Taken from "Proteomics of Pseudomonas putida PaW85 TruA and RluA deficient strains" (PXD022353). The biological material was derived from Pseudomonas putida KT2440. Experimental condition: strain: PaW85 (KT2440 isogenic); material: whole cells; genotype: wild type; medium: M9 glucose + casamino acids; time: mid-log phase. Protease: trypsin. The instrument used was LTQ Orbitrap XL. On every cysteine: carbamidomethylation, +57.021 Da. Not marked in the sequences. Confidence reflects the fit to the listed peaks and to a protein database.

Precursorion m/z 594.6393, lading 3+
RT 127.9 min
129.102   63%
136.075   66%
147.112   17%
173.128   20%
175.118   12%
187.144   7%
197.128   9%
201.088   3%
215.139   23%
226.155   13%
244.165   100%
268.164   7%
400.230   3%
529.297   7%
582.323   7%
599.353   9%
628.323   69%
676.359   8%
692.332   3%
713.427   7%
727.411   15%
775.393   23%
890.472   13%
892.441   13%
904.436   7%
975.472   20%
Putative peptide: SLKEAFSEYQQQVPK (secure, 99%)
Modified residues: none
Formula: C80H124N20O26
Calculated monoisotopic mass: 1780.8996 Da
Bonds covered: 7 of 14
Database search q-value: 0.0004
Protein: Uncharacterized protein (PP_5467, A0A140FW16)
Organism: Pseudomonas putida
Precursor neutral mass: 1780.896 Da
Residues the ladder does not order: S1-A5, S7-E8, Q11-V13
What each peak is: 244.165 is y2+ | 136.075 is Imm-Y | 129.102 is y1-H2O+ | 173.128 is a2+ | 147.112 is y1+ | 727.411 is y6+ | 890.472 is y7+ | 892.441 is b8+ | 226.155 is y2-H2O+ | 599.353 is y5+ | 197.128 is internal-VP | 676.359 is b6+ | 529.297 is b5+ | 582.323 is y5-NH3+ | 201.088 is internal-EA